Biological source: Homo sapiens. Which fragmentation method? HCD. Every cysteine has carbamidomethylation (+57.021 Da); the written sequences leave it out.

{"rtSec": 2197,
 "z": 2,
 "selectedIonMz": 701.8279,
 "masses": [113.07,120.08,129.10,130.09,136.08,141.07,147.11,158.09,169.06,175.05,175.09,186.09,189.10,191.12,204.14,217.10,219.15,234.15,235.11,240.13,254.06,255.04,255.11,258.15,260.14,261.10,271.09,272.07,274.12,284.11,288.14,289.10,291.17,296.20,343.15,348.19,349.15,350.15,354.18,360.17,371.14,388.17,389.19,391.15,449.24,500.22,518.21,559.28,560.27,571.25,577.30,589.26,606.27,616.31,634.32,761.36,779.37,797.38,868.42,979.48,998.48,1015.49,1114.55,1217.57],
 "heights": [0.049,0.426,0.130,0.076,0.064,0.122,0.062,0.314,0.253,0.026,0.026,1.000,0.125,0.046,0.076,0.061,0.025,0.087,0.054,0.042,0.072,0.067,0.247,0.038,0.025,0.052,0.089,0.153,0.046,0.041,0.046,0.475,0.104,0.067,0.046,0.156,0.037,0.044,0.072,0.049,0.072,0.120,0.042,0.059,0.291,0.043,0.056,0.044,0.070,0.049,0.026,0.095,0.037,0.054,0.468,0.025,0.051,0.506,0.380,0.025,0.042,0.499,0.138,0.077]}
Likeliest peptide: [Carbamyl]-ACIFAYGQTGSGK (prob. 99%)
Modifications: carbamylation on the N-terminus; Calculated mass: 1401.6347 Da; Intensity explained: 62%; Observed mass: 1401.641 Da; Order taken from the database: A1-I3
Annotation: 120.08 [Imm-F]; 129.10 [y1-H2O]; 130.09 [y1-NH3]; 136.08 [Imm-Y]; 147.11 [y1]; 158.09 [int GQ-CO]; 186.09 [int GQ]; 204.14 [y2]; 235.11 [int AY]; 274.12 [int CI]; 291.17 [y3]; 348.19 [y4]; 349.15 [int YGQ]; 360.17 [a3]; 388.17 [b3]; 449.24 [y5]; 559.28 [y6-H2O]; 560.27 [y6-NH3]; 577.30 [y6]; 606.27 [b5]; 616.31 [y7-H2O]; 634.32 [y7]; 779.37 [y8-H2O]; 797.38 [y8]; 868.42 [y9]; 1015.49 [y10]